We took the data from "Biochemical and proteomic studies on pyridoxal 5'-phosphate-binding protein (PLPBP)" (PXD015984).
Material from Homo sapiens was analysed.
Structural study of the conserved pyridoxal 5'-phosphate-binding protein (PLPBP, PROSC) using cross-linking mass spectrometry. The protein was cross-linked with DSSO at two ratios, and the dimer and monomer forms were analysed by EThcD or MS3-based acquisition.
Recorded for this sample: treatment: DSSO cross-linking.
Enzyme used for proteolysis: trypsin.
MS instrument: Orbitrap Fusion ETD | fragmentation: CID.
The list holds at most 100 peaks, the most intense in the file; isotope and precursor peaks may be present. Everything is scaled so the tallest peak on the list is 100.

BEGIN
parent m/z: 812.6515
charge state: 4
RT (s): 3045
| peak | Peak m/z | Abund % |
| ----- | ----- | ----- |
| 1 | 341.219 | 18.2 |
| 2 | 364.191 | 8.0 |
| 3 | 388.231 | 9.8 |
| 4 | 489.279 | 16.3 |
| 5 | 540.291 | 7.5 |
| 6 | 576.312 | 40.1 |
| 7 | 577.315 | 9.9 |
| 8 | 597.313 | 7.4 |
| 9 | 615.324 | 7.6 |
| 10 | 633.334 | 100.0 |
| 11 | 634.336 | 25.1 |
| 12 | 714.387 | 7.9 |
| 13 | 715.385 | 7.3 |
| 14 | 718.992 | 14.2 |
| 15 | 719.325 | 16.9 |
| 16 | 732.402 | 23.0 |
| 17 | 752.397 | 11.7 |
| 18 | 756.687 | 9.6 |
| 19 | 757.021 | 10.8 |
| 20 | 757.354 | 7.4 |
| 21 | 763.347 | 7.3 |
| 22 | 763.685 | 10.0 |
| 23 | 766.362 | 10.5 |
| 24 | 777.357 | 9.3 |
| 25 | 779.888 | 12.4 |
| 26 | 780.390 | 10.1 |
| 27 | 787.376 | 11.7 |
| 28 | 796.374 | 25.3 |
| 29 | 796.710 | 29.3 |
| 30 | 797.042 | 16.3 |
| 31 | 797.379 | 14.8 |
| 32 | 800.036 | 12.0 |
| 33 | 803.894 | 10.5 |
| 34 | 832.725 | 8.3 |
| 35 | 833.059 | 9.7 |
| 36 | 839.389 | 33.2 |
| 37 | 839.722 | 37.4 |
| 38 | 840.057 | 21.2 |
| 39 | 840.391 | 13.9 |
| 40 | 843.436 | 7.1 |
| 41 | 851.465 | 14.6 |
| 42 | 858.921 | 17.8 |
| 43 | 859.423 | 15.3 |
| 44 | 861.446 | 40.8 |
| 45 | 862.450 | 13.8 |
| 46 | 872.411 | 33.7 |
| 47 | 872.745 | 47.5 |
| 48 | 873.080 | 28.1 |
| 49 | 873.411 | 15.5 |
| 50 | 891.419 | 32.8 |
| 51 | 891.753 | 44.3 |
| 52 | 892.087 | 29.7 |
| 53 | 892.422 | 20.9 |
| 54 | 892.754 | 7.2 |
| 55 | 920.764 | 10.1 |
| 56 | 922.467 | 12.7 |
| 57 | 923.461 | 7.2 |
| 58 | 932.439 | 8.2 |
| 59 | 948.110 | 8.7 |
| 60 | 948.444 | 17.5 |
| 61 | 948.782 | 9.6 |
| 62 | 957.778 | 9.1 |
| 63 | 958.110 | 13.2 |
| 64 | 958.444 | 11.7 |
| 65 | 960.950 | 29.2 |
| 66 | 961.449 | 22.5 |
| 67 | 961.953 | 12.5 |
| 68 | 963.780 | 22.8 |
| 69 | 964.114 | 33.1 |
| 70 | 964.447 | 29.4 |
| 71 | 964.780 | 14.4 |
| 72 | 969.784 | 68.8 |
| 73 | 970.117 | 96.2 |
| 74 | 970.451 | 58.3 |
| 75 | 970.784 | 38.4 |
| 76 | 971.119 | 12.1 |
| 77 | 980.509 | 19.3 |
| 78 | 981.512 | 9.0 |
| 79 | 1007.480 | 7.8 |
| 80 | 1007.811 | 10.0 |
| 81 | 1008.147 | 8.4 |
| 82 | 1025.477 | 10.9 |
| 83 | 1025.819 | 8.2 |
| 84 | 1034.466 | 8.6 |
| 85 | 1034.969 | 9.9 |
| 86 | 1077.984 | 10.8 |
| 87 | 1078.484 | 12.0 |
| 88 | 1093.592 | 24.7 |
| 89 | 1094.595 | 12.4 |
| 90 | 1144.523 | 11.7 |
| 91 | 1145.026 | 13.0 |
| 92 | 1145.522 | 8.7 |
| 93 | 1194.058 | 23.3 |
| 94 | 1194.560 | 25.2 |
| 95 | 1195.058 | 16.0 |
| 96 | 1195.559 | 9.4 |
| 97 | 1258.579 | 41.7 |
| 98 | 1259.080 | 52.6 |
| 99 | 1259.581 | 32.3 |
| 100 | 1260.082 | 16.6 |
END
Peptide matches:
* LNIPADQVELSM(+15.99)GM(+15.99)SADFQHAVEVGSTNVR (0.99)
Monoisotopic mass: 3246.5285 Da | Precursor mass error: +14.9 ppm | Backbone bonds with an ion: 18 of 29 | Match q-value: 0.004 | Source protein: Pyridoxal phosphate homeostasis protein (PLPBP, O94903) | Taxon: Homo sapiens | Order not fixed by the main ion series: L1-N2, P4-Q7, S15-A16, D17-A21, N28-R30
Marked peaks: 633.334: y6; 970.117: y27^3+ isotope; 969.784: y27^3+; 970.451: y27^3+ 2nd isotope; 1259.080: b23^2+ isotope; 1258.579: b23^2+; 861.446: y8; 576.312: y5; 970.784: y27^3+ 3rd isotope; 1259.581: b23^2+ 2nd isotope; 960.950: y18^2+; 1194.560: b22^2+ isotope; 634.336: y6 isotope; 1093.592: b10; 1194.058: b22^2+; 732.402: y7; 961.449: y18^2+ isotope; 980.509: b9; 341.219: b3; 858.921: y16^2+; 719.325: y20^3+ isotope; 1260.082: b23^2+ 3rd isotope; 489.279: y4; 1195.058: b22^2+ 2nd isotope; 859.423: y16^2+ isotope; 851.465: b8; 718.992: y20^3+; 862.450: y8 isotope; 1145.026: b21^2+ isotope; 961.953: y18^2+ 2nd isotope; 779.888: y14^2+; 1094.595: b10 isotope; 1078.484: y20^2+ isotope; 1144.523: b21^2+; 752.397: b7; 1077.984: y20^2+; 757.021: y21^3+ isotope; 780.390: y14^2+ isotope; 1007.811: y28^3+ isotope; 577.315: y5 isotope; 1034.969: y19^2+ isotope; 388.231: y3; 833.059: y23^3+ isotope; 756.687: y21^3+; 1195.559: b22^2+ 3rd isotope; 981.512: b9 isotope; 1145.522: b21^2+ 2nd isotope; 1034.466: y19^2+; 1008.147: y28^3+ 2nd isotope; 832.725: y23^3+; 932.439: y17^2+; 714.387: y7-H2O; 1007.480: y28^3+; 615.324: y6-H2O; 757.354: y21^3+ 2nd isotope; 715.385: y7-H2O isotope; 843.436: y8-H2O